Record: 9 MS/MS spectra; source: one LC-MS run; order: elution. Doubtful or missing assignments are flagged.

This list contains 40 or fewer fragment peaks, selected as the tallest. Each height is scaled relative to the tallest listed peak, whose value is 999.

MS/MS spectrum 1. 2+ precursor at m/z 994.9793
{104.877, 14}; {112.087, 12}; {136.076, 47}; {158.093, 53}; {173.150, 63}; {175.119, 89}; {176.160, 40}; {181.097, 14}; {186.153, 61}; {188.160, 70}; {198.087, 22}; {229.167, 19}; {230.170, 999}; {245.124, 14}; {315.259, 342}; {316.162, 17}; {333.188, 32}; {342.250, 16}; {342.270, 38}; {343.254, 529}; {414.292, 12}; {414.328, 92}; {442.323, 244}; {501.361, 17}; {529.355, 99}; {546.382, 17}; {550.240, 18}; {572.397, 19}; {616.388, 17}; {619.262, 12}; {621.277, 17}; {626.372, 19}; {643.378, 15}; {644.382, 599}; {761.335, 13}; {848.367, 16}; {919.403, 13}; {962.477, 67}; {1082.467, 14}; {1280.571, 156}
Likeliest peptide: (+229.16)-LVSDPTYASGM(+15.99)AGC(+57.02)ASR with an M+1 precursor (good)
Fragment ions: 175.119 y_1, 333.188 y_3, 550.240 y_5, 621.277 y_6, 343.254 b_1, 442.323 b_2, 529.355 b_3, 644.382 b_4, 158.093 y_1-NH3, 245.124 y_2-NH3, 316.162 y_3-NH3, 761.335 y_8-CH4SO, 848.367 y_9-CH4SO, 919.403 y_10-CH4SO, 1082.467 y_11-CH4SO, 1280.571 y_13-CH4SO, 626.372 b_4-H2O, 315.259 a_1, 414.328 a_2, 501.361 a_3, 616.388 a_4, 962.477 precursor-CH4SO^2, 112.087 Imm-R-NH3, 136.076 Imm-Y, 230.170 tag ion

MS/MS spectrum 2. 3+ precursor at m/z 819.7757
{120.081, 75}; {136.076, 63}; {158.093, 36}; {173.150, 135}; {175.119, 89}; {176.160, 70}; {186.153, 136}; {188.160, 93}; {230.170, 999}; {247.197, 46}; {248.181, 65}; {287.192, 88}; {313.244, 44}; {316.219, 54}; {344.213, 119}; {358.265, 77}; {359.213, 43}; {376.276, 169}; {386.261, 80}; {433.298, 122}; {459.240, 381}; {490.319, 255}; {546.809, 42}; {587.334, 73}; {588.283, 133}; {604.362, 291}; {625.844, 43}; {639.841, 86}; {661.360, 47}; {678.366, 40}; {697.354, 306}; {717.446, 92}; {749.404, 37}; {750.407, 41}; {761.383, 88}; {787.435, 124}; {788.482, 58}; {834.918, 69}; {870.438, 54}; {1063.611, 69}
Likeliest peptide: (+229.16)-NDEFK(+229.16)GEDAGFAINGGK(+229.16) with an M+1 precursor (firm)
Fragment ions: 376.276 y_1, 433.298 y_2, 490.319 y_3, 604.362 y_4, 717.446 y_5, 788.482 y_6, 1063.611 y_9, 344.213 b_1, 459.240 b_2, 588.283 b_3, 546.809 b_5^2, 639.841 b_7^2, 697.354 b_8^2, 761.383 b_10^2, 834.918 b_11^2, 870.438 b_12^2, 358.265 y_1-H2O, 587.334 y_4-NH3, 316.219 a_1, 749.404 int DEFK(+229.16), 120.081 Imm-F, 230.170 tag ion, 750.407 int DEFK(+229.16) 13C

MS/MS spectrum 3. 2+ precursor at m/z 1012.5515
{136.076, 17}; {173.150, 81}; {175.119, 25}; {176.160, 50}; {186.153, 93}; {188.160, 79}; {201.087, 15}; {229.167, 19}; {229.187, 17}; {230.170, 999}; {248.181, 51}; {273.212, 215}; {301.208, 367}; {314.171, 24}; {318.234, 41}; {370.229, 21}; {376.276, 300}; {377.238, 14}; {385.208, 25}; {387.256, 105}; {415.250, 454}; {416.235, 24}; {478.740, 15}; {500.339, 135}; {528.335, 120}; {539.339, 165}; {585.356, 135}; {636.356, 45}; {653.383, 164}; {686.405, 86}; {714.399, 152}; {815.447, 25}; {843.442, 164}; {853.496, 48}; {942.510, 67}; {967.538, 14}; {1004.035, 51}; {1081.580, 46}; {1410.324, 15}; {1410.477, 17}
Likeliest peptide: (+229.16)-ANLGEEVNNSLNYK(+229.16) with an M+1 precursor (firm)
Fragment ions: 376.276 y_1, 539.339 y_2, 653.383 y_3, 853.496 y_5, 967.538 y_6, 1081.580 y_7, 301.208 b_1, 415.250 b_2, 528.335 b_3, 585.356 b_4, 714.399 b_5, 843.442 b_6, 942.510 b_7, 636.356 y_3-NH3, 273.212 a_1, 387.256 a_2, 500.339 a_3, 686.405 a_5, 815.447 a_6, 136.076 Imm-Y, 230.170 tag ion

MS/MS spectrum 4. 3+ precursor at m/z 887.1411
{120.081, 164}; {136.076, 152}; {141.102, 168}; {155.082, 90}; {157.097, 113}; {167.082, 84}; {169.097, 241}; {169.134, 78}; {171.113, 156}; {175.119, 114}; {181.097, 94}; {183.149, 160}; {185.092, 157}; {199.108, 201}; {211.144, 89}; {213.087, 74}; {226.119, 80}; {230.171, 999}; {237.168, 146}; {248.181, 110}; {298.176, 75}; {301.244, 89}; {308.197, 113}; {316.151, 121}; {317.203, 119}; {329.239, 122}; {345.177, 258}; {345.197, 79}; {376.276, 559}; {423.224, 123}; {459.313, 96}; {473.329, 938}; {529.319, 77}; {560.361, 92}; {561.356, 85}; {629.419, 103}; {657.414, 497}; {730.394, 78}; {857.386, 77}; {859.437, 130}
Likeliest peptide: (+229.16)-SPWTNEYDPPLSDGVLPSPK(+229.16) with an M+2 precursor (tentative)
Fragment ions: 376.276 y_1, 473.329 y_2, 237.168 y_2^2, 560.361 y_3, 657.414 y_4, 317.203 b_1, 298.176 int PLS, 308.197 int PPL, 316.151 int LSD, 423.224 int DPPL, 136.076 Imm-Y, 230.171 tag ion

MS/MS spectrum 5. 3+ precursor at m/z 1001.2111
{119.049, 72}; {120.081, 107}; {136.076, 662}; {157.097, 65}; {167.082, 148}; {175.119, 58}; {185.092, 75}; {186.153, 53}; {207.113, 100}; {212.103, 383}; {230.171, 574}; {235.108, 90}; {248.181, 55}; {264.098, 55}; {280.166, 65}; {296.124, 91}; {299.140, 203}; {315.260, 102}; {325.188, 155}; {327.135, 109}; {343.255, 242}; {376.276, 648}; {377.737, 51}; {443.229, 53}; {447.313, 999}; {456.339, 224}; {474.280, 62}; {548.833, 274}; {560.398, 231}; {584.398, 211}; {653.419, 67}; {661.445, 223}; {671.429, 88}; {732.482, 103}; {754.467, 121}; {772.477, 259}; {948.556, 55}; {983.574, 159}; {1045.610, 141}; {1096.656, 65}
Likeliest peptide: (+229.16)-LIQSTPNLYYYAANNPSEATIAK(+229.16) with an M+1 precursor (firm)
Fragment ions: 376.276 y_1, 447.313 y_2, 560.398 y_3, 661.445 y_4, 732.482 y_5, 948.556 y_7, 1045.610 y_8, 343.255 b_1, 456.339 b_2, 584.398 b_3, 671.429 b_4, 772.477 b_5, 983.574 b_7, 1096.656 b_8, 653.419 b_4-H2O, 754.467 b_5-H2O, 315.260 a_1, 157.097 int PS-CO, 167.082 int PS-H2O, 185.092 int PS, 207.113 int YA-CO, 212.103 int PN, 235.108 int YA, 299.140 int YY-CO, 325.188 int PNL, 327.135 int YY, 136.076 Imm-Y, 230.171 tag ion

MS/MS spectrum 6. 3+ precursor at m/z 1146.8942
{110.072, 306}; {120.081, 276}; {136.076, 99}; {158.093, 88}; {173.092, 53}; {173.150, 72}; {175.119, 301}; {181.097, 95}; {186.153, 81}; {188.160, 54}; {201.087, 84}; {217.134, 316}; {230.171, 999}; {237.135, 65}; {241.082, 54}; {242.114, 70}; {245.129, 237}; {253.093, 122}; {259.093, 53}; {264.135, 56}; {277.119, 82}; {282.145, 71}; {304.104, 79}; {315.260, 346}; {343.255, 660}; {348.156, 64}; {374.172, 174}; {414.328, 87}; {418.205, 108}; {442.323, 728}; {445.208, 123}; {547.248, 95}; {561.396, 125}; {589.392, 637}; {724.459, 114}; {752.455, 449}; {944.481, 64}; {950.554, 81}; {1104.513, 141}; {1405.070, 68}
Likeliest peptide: (+229.16)-IVFYPTTGTAEEPFEAVHDC(+57.02)GAGVIEQDR with an M+1 precursor (good)
Fragment ions: 175.119 y_1, 418.205 y_3, 547.248 y_4, 944.481 y_9, 1104.513 y_10, 343.255 b_1, 442.323 b_2, 589.392 b_3, 752.455 b_4, 950.554 b_6, 158.093 y_1-NH3, 315.260 a_1, 414.328 a_2, 561.396 a_3, 724.459 a_4, 173.092 int TA, 201.087 int AE, 217.134 int PF-CO, 237.135 int VH, 241.082 int EE-H2O, 245.129 int PF, 253.093 int HD, 259.093 int EE, 277.119 int FE, 348.156 int FEA, 374.172 int EPF, 445.208 int PFEA, 110.072 Imm-H, 120.081 Imm-F, 136.076 Imm-Y, 230.171 tag ion

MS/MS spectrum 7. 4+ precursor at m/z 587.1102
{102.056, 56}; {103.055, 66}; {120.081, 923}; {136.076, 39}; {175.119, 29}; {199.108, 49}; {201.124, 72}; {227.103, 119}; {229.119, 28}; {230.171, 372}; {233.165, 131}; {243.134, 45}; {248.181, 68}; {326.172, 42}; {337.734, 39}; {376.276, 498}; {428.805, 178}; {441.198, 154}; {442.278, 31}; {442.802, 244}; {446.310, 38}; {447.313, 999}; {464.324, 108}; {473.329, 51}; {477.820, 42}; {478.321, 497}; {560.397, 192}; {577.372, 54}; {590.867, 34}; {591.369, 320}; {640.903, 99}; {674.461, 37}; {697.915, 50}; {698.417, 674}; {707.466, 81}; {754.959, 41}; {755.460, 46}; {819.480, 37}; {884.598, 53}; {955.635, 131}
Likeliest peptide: (+229.16)-K(+229.16)SPLAPEVDLEFLAK(+229.16) with an M+1 precursor (firm)
Fragment ions: 376.276 y_1, 447.313 y_2, 560.397 y_3, 707.466 y_4, 674.461 b_2, 337.734 b_2^2, 884.598 b_4, 442.802 b_4^2, 955.635 b_5, 478.321 b_5^2, 591.369 b_7^2, 640.903 b_8^2, 698.417 b_9^2, 754.959 b_10^2, 819.480 b_11^2, 199.108 int PE-CO, 201.124 int EV-CO, 227.103 int PE, 229.119 int EV, 243.134 int LE, 326.172 int PEV, 441.198 int PEVD, 102.056 Imm-E, 120.081 Imm-F, 230.171 tag ion, 755.460 b_10^2 13C

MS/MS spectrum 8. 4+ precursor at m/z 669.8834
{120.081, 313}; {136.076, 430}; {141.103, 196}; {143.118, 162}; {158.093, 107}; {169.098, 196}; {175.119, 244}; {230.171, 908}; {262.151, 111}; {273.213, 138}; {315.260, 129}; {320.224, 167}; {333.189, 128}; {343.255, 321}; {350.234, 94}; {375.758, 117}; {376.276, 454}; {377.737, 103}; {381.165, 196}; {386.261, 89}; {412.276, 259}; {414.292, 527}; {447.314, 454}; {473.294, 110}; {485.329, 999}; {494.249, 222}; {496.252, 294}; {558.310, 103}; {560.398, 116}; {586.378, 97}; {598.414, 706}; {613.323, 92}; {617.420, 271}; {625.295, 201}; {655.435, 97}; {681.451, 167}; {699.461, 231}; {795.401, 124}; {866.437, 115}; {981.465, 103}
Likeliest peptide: (+229.16)-LAALTPALK(+229.16)DEIDAGLEYASR with an M+1 precursor (firm)
Fragment ions: 175.119 y_1, 262.151 y_2, 333.189 y_3, 496.252 y_4, 625.295 y_5, 795.401 y_7, 866.437 y_8, 981.465 y_9, 343.255 b_1, 414.292 b_2, 485.329 b_3, 598.414 b_4, 699.461 b_5, 158.093 y_1-NH3, 681.451 b_5-H2O, 315.260 a_1, 141.103 int PA-CO, 169.098 int PA, 473.294 int K(+229.16)D, 586.378 int LK(+229.16)D, 136.076 Imm-Y, 230.171 tag ion

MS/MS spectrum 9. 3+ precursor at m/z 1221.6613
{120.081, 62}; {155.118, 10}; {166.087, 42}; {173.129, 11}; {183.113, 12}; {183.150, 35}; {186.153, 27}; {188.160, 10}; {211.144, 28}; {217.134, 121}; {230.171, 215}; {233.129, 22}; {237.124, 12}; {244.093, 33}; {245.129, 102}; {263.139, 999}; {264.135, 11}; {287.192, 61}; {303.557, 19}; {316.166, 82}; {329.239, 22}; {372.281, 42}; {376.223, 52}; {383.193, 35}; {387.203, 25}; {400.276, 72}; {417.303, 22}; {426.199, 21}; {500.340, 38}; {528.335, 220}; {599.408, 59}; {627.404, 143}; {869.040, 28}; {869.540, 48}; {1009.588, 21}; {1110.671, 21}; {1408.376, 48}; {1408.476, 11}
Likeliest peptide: (+229.16)-GLQVPGLDTVGIK(+229.16)PYAGEVM(+15.99)APFAAGDASLPF (good)
Fragment ions: 166.087 y_1, 263.139 y_2, 376.223 y_3, 287.192 b_1, 400.276 b_2, 528.335 b_3, 627.404 b_4, 1009.588 b_8, 869.040 b_13^2, 245.129 y_2-H2O, 372.281 a_2, 500.340 a_3, 599.408 a_4, 183.150 int LP-CO, 211.144 int LP, 244.093 int AGD, 316.166 int APF, 383.193 int PGLD, 387.203 int APFA, 120.081 Imm-F, 230.171 tag ion, 869.540 b_13^2 13C

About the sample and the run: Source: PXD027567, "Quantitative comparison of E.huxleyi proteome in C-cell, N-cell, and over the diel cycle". In terms of species, the sample is from Emiliania huxleyi. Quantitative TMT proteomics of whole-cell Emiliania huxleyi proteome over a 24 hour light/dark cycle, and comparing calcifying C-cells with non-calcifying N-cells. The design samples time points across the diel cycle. The digesting enzyme was trypsin. The measurements used Q Exactive HF as the mass spectrometer and HCD for fragmentation.